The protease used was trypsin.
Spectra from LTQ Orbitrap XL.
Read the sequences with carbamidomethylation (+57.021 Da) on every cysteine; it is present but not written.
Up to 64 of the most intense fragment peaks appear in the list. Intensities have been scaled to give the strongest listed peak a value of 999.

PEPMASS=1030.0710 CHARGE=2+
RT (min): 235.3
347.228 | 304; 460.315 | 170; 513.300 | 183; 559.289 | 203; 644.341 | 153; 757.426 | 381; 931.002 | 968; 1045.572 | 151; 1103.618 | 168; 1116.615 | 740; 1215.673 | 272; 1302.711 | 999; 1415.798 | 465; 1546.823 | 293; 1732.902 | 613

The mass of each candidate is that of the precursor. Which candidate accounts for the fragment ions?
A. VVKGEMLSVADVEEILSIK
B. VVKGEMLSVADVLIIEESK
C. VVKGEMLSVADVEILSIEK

Final answer: A, VVKGEMLSVADVEEILSIK. For the b and y ions, the match counts are 13 for A, 11 for B and 11 for C.

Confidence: 0.99
Assignments: 347.23 [y3], 460.32 [y4], 1045.57 [y9], 1116.62 [y10], 1215.67 [y11], 1302.71 [y12], 1415.80 [y13], 1546.82 [y14], 1732.90 [y16], 931.00 [y17²⁺], 513.30 [b5], 644.34 [b6], 757.43 [b7]